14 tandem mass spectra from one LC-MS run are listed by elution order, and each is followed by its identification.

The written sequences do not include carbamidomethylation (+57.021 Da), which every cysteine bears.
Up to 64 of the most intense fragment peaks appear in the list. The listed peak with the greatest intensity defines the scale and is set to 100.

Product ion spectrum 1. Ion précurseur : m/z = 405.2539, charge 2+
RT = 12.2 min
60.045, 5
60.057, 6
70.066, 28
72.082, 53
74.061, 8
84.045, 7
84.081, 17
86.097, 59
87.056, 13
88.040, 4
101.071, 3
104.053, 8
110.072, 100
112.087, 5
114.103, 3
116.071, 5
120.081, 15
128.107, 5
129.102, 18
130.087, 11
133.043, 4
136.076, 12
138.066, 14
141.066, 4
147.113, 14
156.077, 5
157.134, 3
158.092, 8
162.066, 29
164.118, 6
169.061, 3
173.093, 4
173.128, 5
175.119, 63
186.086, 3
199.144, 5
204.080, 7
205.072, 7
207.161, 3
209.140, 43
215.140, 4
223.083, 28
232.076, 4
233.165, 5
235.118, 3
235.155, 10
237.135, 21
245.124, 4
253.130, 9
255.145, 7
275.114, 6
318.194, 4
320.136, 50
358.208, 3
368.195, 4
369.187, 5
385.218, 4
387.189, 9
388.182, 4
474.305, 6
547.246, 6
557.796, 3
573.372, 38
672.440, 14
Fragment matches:
m/z 110.072: Imm-H
m/z 175.119: y1
m/z 86.097: Imm-L/I
m/z 72.082: Imm-V
m/z 209.140: a2
m/z 573.372: y5
m/z 237.135: b2
m/z 672.440: y6
m/z 158.092: y1-NH3
m/z 474.305: y4
m/z 112.087: Imm-R-NH3
m/z 60.045: Imm-S
m/z 199.144: int(VV)
m/z 318.194: b6(2+)
m/z 245.124: y2-NH3
m/z 358.208: y3-NH3
Best hit: HVVVLSR
ID confidence: high
Not ruled out: none
PTMs: none
Molecular formula: C36H64N12O9
Matched intensity: 50%

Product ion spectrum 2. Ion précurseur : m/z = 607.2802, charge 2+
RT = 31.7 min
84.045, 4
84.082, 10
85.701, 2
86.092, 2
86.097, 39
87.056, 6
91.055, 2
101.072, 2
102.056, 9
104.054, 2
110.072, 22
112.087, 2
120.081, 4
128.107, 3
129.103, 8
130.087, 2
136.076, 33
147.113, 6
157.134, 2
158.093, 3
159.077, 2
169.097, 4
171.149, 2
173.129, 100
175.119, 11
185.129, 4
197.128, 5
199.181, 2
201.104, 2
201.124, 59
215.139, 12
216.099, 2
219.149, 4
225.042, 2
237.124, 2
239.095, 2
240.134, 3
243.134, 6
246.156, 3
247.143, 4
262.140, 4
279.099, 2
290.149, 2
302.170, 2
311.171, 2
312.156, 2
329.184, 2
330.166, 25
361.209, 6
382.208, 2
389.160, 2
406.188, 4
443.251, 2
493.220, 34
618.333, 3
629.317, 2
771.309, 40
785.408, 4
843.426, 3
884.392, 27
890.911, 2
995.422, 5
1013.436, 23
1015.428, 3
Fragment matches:
m/z 173.129: a2
m/z 201.124: b2
m/z 771.309: y6
m/z 86.097: Imm-L/I
m/z 493.220: y4
m/z 136.076: Imm-Y
m/z 884.392: y7
m/z 330.166: b3
m/z 1013.436: y8
m/z 215.139: int(LE-CO)
m/z 175.119: y1
m/z 102.056: Imm-E
m/z 243.134: int(LE)
m/z 995.422: y8-H2O
m/z 84.045: Imm-E-H2O
m/z 406.188: y3
m/z 246.156: y2
m/z 158.093: y1-NH3
m/z 312.156: b3-H2O
m/z 302.170: a3
m/z 279.099: int(YD)
m/z 443.251: b4
m/z 389.160: y3-NH3
m/z 112.087: Imm-R-NH3
Best hit: SLELYDSCAR
ID confidence: very high
Not ruled out: none
PTMs: only the fixed ones
Molecular formula: C50H80N14O19S
Matched intensity: 75%

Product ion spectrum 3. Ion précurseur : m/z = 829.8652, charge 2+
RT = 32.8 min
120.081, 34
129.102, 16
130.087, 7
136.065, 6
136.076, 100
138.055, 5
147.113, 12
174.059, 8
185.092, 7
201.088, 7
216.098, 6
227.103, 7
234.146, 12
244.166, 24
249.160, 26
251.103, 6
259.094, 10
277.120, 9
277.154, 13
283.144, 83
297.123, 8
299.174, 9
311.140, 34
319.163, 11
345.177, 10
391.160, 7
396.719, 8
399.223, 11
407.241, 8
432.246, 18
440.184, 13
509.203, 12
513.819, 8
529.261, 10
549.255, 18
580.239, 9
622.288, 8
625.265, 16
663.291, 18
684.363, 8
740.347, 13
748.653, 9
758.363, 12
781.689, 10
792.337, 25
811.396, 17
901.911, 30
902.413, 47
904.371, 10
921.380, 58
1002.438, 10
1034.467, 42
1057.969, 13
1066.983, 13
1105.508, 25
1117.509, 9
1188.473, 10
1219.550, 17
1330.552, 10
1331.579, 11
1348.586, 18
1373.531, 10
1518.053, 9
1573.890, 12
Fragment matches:
m/z 136.076: Imm-Y
m/z 283.144: a2
m/z 921.380: y8
m/z 1034.467: y9
m/z 120.081: Imm-F
m/z 311.140: b2
m/z 792.337: y7
m/z 1105.508: y10
m/z 549.255: y5
m/z 663.291: y6
m/z 1348.586: y12
m/z 1219.550: y11
m/z 129.102: y1-H2O
m/z 625.265: b5
m/z 440.184: b3
m/z 147.113: y1
m/z 234.146: y2
m/z 1331.579: y12-NH3
m/z 345.177: y3-H2O
m/z 259.094: int(EE)
m/z 277.120: int(FE)
m/z 299.174: int(NAI)
m/z 391.160: int(FEN)
m/z 130.087: y1-NH3
Best hit: YFENAIEENGEESK
ID confidence: very high
Not ruled out: none
PTMs: none
Molecular formula: C71H103N17O29
Matched intensity: 56%

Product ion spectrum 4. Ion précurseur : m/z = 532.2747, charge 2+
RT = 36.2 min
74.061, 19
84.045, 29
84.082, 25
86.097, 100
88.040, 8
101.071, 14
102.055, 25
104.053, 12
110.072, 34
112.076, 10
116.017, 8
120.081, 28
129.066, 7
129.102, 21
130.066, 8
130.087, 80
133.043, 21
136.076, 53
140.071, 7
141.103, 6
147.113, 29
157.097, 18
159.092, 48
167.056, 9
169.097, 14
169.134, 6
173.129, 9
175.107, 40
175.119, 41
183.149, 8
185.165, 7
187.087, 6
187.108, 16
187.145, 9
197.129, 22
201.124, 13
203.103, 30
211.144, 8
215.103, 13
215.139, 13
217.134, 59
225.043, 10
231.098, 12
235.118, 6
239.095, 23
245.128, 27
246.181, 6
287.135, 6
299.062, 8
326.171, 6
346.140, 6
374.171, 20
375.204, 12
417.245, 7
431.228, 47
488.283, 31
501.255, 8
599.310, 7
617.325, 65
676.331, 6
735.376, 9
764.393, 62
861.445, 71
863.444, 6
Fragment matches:
m/z 86.097: Imm-L/I
m/z 861.445: y7
m/z 617.325: y5
m/z 764.393: y6
m/z 217.134: int(PF-CO)
m/z 431.228: y7(2+)
m/z 175.119: y1
m/z 175.107: a2
m/z 488.283: y4
m/z 203.103: b2
m/z 84.045: Imm-E-H2O
m/z 120.081: Imm-F
m/z 245.128: int(PF)
m/z 102.055: Imm-E
m/z 374.171: int(PFE)
m/z 74.061: a1
m/z 599.310: y5-H2O
m/z 287.135: y2-NH3
Best hit: TTPFEIAER
ID confidence: very high
Not ruled out: none
PTMs: none
Molecular formula: C47H74N12O16
Matched intensity: 51%

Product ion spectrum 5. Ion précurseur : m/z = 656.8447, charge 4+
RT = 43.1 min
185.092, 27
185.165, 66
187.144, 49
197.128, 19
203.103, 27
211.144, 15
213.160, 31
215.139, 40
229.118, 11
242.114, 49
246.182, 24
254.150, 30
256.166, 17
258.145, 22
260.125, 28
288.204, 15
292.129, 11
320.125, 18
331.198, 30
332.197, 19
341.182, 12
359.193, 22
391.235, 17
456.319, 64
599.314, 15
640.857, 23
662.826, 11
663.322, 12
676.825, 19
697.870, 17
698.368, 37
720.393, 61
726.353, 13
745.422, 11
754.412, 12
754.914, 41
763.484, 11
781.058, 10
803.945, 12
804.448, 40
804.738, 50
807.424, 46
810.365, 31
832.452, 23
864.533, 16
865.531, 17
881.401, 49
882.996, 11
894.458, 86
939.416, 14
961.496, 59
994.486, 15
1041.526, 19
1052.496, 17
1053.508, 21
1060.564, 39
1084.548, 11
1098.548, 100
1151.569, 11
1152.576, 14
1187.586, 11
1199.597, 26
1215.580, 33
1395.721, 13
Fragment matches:
m/z 185.165: a2
m/z 961.496: y8
m/z 804.738: y22(3+)
m/z 1060.564: y9
m/z 213.160: b2
m/z 832.452: y7
m/z 288.204: y2
m/z 599.314: y10(2+)
m/z 745.422: y6
m/z 781.058: y21(3+)
Best hit: LVASVEQRPSASAMHVESSIQELR
ID confidence: high
Not ruled out: none
PTMs: none
Molecular formula: C110H186N34O38S
Matched intensity: 18%
Probably mixed in: TTGVVLDSGDGVTHAVPIVK/3 at m/z 655.70, with b2 203.103, y2 246.182, b3 260.125, b4 359.193, y4 456.319, y7 763.484, y8 864.533

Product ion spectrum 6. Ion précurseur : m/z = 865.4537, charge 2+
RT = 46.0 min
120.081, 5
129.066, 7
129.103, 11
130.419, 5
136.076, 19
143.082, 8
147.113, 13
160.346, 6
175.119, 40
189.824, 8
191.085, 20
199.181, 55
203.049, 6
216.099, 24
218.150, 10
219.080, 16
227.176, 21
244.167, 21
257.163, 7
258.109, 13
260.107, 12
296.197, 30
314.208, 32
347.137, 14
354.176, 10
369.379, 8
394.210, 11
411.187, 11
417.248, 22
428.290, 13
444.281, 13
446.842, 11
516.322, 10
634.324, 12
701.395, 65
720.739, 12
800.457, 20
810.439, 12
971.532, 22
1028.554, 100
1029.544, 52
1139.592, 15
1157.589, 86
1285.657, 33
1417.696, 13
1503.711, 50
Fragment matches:
m/z 1028.554: y10
m/z 1157.589: y11
m/z 701.395: y6
m/z 199.181: a2
m/z 1503.711: y14
m/z 175.119: y1
m/z 1285.657: y12
m/z 314.208: b3
m/z 296.197: b3-H2O
m/z 417.248: y3
m/z 971.532: y9
m/z 227.176: b2
m/z 800.457: y7
m/z 191.085: int(SM-CO)
m/z 219.080: int(SM)
m/z 1139.592: y11-H2O
m/z 347.137: int(SMQ)
m/z 258.109: int(QE)
m/z 634.324: y12-H2O(2+)
m/z 260.107: int(MQ)
m/z 516.322: y4
Best hit: IISMQEGGNVGQVLER
ID confidence: very high
Not ruled out: none
PTMs: none
Molecular formula: C72H124N22O25S
Matched intensity: 69%

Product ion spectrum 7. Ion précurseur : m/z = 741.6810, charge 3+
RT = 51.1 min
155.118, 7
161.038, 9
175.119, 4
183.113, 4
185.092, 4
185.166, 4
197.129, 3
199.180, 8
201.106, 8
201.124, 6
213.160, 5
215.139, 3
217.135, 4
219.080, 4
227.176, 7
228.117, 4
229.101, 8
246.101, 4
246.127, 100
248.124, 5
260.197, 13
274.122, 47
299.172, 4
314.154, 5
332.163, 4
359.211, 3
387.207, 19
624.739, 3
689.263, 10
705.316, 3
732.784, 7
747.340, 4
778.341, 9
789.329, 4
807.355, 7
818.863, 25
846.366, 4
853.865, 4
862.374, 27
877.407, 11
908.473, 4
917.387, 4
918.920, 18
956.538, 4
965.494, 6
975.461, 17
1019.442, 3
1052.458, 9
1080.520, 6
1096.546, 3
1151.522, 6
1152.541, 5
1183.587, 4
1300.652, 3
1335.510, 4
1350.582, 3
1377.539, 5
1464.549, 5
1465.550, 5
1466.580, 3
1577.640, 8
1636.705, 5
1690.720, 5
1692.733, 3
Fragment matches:
m/z 246.127: a2
m/z 274.122: b2
m/z 862.374: y14(2+)
m/z 818.863: y13(2+)
m/z 387.207: b3
m/z 918.920: y15(2+)
m/z 975.461: y16(2+)
m/z 260.197: y2
m/z 199.180: int(II-CO)
m/z 807.355: y6
m/z 227.176: int(II)
m/z 201.124: int(LS)
m/z 1636.705: y13
m/z 183.113: int(LS-H2O)
m/z 853.865: y14-NH3(2+)
m/z 185.092: int(SP)
m/z 332.163: int(SPF)
m/z 359.211: a3
m/z 1019.442: y8
Best hit: CIILSPFCGRPDCEEEIK
ID confidence: high
Not ruled out: none
PTMs: only the fixed ones
Molecular formula: C94H151N25O31S3
Matched intensity: 58%

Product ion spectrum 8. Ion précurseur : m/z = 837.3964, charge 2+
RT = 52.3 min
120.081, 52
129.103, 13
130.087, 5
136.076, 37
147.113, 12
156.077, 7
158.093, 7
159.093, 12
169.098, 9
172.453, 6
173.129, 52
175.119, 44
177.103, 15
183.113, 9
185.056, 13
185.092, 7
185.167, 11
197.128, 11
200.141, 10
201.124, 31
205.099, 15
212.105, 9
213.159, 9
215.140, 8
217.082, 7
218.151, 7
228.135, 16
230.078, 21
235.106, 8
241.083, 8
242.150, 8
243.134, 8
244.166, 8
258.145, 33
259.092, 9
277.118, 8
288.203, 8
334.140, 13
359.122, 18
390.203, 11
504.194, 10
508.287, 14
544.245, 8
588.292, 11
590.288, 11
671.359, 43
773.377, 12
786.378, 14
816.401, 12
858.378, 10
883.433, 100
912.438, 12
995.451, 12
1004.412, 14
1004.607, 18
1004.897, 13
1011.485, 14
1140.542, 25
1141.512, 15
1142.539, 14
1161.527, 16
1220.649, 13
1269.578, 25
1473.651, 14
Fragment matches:
m/z 883.433: y7
m/z 120.081: Imm-F
m/z 173.129: a2
m/z 175.119: y1
m/z 671.359: y5
m/z 136.076: Imm-Y
m/z 258.145: b3
m/z 201.124: b2
m/z 1269.578: y10
m/z 1140.542: y9
m/z 205.099: int(GF)
m/z 177.103: int(GF-CO)
m/z 786.378: y6
m/z 1473.651: y12
m/z 1011.485: y8
m/z 508.287: y4
m/z 334.140: int(GFE)
m/z 259.092: int(EE)
m/z 183.113: b2-H2O
m/z 277.118: int(FE)
m/z 288.203: y2
m/z 241.083: int(EE-H2O)
m/z 158.093: y1-NH3
Best hit: SLGFEEQPDYGYLR
ID confidence: very high
Not ruled out: none
PTMs: none
Molecular formula: C76H108N18O25
Matched intensity: 57%

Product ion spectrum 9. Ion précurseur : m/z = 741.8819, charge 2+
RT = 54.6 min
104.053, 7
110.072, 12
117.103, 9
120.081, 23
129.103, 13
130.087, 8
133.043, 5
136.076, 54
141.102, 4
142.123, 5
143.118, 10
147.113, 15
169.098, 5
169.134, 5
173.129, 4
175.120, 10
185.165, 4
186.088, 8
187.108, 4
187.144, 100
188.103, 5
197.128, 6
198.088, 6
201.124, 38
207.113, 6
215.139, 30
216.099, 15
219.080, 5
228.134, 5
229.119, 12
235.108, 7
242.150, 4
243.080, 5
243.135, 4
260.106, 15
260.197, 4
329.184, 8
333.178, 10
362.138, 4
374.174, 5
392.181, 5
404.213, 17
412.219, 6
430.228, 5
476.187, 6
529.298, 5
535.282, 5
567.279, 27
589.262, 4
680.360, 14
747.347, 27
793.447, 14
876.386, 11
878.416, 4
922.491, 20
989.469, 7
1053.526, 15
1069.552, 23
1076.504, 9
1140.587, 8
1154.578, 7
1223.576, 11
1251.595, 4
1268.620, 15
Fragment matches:
m/z 120.081: Imm-F
m/z 147.113: y1
m/z 129.103: y1-H2O
m/z 1223.576: b10
m/z 1076.504: b9
m/z 130.087: y1-NH3
m/z 329.184: b3
m/z 1154.578: y9
m/z 228.134: b2
m/z 260.197: y2
Best hit: QVTGRFEEEFIK
ID confidence: high
Not ruled out: none
PTMs: none
Molecular formula: C67H103N17O21
Matched intensity: 13%

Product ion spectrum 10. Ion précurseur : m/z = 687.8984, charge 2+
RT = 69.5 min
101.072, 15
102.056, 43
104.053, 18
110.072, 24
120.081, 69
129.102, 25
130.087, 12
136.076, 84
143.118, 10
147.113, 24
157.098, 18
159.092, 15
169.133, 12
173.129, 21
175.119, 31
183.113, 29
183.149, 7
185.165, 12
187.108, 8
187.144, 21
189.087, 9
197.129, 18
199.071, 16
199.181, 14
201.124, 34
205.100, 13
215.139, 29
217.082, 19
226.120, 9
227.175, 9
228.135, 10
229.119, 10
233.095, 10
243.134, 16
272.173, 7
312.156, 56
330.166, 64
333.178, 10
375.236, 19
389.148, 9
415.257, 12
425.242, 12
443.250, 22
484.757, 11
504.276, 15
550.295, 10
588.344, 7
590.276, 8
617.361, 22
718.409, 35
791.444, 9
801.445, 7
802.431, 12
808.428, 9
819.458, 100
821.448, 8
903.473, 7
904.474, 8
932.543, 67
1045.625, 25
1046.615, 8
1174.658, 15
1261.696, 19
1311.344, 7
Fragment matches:
m/z 819.458: y7
m/z 932.543: y8
m/z 330.166: b3
m/z 312.156: b3-H2O
m/z 102.056: Imm-E
m/z 718.409: y6
m/z 201.124: b2
m/z 175.119: y1
m/z 183.113: b2-H2O
m/z 215.139: int(LT)
m/z 1045.625: y9
m/z 443.250: b4
m/z 617.361: y5
m/z 187.144: int(LT-CO)
m/z 173.129: a2
m/z 217.082: int(SE)
m/z 375.236: y3
m/z 1261.696: y11
m/z 197.129: int(LT-H2O)
m/z 199.071: int(SE-H2O)
m/z 243.134: int(EL)
m/z 1174.658: y10
m/z 504.276: y4
m/z 199.181: int(LL-CO)
m/z 415.257: a4
m/z 802.431: y7-NH3
m/z 425.242: b4-H2O
m/z 227.175: int(LL)
m/z 189.087: int(SE-CO)
m/z 801.445: y7-H2O
Best hit: ISELLTTIESLR
ID confidence: very high
Not ruled out: none
PTMs: none
Molecular formula: C60H107N15O21
Matched intensity: 61%

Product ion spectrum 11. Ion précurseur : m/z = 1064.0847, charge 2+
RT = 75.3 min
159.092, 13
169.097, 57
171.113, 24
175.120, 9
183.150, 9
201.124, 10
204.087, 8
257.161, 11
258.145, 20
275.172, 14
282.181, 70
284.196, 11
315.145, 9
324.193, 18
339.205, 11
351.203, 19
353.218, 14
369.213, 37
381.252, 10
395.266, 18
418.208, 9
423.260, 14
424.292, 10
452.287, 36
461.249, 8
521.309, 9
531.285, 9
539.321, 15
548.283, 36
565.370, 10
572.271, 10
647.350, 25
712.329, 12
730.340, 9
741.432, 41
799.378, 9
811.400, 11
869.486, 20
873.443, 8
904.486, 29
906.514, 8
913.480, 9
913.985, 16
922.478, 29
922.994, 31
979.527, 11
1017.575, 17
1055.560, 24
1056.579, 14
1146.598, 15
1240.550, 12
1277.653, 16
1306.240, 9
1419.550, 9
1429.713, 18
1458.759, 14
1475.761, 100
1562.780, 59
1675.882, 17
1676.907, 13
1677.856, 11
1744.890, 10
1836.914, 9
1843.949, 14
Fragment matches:
m/z 1475.761: y13
m/z 282.181: int(ALP)
m/z 1562.780: y14
m/z 169.097: int(PA)
m/z 369.213: int(PALS)
m/z 548.283: y4
m/z 452.287: b5
m/z 922.478: y17(2+)
m/z 904.486: y8
m/z 647.350: y5
m/z 171.113: b2
m/z 1055.560: prec-NH3(2+)
m/z 258.145: y2-NH3
m/z 395.266: int(LPAL)
m/z 1017.575: y9
m/z 1675.882: y15
m/z 913.985: y17-NH3(2+)
m/z 1277.653: y11
m/z 1146.598: y10
m/z 1843.949: y17
m/z 275.172: y2
m/z 353.218: int(ALPA)
m/z 159.092: Imm-W
m/z 284.196: b3
m/z 257.161: y2-H2O
m/z 572.271: int(PTMEL)
m/z 381.252: b4
m/z 565.370: b6
m/z 201.124: int(LS)
m/z 424.292: a5
m/z 913.480: y17-H2O(2+)
m/z 315.145: int(WQ)
m/z 461.249: y3
Best hit: VALPALSPTMELGTVVSWQK
ID confidence: very high
Not ruled out: none
PTMs: none
Molecular formula: C97H159N23O28S
Matched intensity: 66%

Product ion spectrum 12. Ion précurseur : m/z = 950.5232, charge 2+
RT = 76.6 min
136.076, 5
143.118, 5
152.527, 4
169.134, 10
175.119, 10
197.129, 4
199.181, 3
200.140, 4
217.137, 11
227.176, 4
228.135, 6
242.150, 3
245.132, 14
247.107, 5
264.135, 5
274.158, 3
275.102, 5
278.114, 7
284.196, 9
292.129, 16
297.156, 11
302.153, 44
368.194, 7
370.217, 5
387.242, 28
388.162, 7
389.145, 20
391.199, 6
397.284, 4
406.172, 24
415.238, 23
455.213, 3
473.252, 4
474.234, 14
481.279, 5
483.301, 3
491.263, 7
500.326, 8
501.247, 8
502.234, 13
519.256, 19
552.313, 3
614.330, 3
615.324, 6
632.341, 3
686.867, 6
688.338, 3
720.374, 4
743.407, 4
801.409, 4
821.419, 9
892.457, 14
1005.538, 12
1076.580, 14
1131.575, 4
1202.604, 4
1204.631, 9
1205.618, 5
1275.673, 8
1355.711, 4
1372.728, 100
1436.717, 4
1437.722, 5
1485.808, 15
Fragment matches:
m/z 1372.728: y13
m/z 302.153: b3
m/z 387.242: a4
m/z 415.238: b4
m/z 1485.808: y14
m/z 245.132: b2
m/z 1076.580: y10
m/z 892.457: y8
m/z 1005.538: y9
m/z 217.137: a2
m/z 297.156: int(PAQ)
m/z 175.119: y1
m/z 284.196: int(GIL)
m/z 1204.631: y11
m/z 821.419: y7
m/z 1275.673: y12
m/z 368.194: int(PAQA)
m/z 686.867: y13(2+)
m/z 481.279: int(PAQAL)
m/z 720.374: y6
m/z 1355.711: y13-NH3
m/z 227.176: int(IL)
m/z 743.407: y14(2+)
m/z 274.158: a3
m/z 199.181: int(IL-CO)
m/z 552.313: int(PAQALA)
Best hit: LMGILPAQALATTVMVDR
ID confidence: very high
Not ruled out: none
PTMs: none
Molecular formula: C83H146N22O24S2
Matched intensity: 58%

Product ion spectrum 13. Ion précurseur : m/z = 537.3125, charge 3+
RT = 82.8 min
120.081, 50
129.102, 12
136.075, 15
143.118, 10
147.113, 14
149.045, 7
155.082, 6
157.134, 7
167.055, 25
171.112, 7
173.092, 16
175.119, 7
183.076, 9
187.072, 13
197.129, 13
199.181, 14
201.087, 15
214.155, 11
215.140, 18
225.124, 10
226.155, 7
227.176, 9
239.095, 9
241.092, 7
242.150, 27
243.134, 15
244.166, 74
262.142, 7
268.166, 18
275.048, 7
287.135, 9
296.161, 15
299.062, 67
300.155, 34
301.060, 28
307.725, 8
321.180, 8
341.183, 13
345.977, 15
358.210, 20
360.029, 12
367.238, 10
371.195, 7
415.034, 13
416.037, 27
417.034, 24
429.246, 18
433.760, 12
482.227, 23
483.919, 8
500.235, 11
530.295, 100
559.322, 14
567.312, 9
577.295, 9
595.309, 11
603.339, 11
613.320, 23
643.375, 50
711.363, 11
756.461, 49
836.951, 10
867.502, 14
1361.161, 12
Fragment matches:
m/z 530.295: y5
m/z 244.166: y2
m/z 643.375: y6
m/z 756.461: y7
m/z 300.155: int(LEG)
m/z 242.150: int(LQ)
m/z 613.320: b6
m/z 482.227: b5-H2O
m/z 358.210: y3
m/z 215.140: int(IT)
m/z 429.246: y4
m/z 173.092: a2
m/z 201.087: b2
m/z 296.161: b3-H2O
m/z 243.134: int(LE)
m/z 867.502: y8-NH3
m/z 147.113: y1
m/z 199.181: int(LL-CO)
m/z 341.183: y3-NH3
m/z 187.072: int(EG)
m/z 197.129: int(IT-H2O)
m/z 129.102: y1-H2O
m/z 433.760: y8-H2O(2+)
m/z 500.235: b5
m/z 214.155: int(LQ-CO)
m/z 595.309: b6-H2O
m/z 225.124: int(LE-H2O)
m/z 143.118: int(GL-CO)
m/z 227.176: int(LL)
m/z 183.076: b2-H2O
m/z 287.135: int(TAN)
m/z 226.155: y2-H2O
m/z 371.195: int(ALEG)
m/z 171.112: int(GL)
Best hit: EALEGLLQLITANPK
ID confidence: very high
Not ruled out: none
PTMs: none
Molecular formula: C72H124N18O23
Matched intensity: 61%

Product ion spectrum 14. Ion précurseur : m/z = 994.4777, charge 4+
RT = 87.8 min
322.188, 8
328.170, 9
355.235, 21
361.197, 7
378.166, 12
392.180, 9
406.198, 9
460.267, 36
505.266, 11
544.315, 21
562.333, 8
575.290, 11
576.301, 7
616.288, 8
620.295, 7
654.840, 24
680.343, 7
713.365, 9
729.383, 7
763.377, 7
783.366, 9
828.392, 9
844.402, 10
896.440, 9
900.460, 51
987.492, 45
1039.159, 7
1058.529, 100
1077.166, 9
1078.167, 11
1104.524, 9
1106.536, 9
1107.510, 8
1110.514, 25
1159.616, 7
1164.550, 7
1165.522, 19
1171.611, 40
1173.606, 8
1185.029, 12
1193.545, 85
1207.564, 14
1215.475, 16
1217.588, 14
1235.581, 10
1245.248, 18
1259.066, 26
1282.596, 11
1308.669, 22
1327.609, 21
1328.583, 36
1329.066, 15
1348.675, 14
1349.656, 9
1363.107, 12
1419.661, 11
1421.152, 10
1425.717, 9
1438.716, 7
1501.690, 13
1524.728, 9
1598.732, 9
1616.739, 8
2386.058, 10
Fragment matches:
m/z 1058.529: y9
m/z 1193.545: y21(2+)
m/z 900.460: y7
m/z 987.492: y8
m/z 1171.611: y10
m/z 460.267: y3
m/z 1259.066: y22(2+)
m/z 654.840: y11(2+)
m/z 1308.669: y11
m/z 355.235: b3
m/z 1327.609: y23(2+)
m/z 1245.248: y32(3+)
m/z 1207.564: y31(3+)
m/z 1185.029: y21-NH3(2+)
m/z 378.166: int(YVD)
m/z 1363.107: y24(2+)
m/z 505.266: int(LEYV)
m/z 575.290: y4
m/z 1419.661: y25(2+)
m/z 844.402: b7-NH3
m/z 2386.058: y21
m/z 1524.728: y13
m/z 1077.166: y28(3+)
m/z 828.392: y14(2+)
m/z 406.198: int(LEY)
m/z 392.180: int(EYV)
m/z 322.188: int(LAH)
m/z 1164.550: y30(3+)
m/z 729.383: b6-NH3
m/z 361.197: y2
Best hit: LQLEYVDLYLAHMPAAFNDDMSEHIASPVEDVWR
ID confidence: very high
Not ruled out: none
PTMs: none
Molecular formula: C179H264N44O55S2
Matched intensity: 63%

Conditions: The protease used was trypsin. Fragment ions were generated by HCD.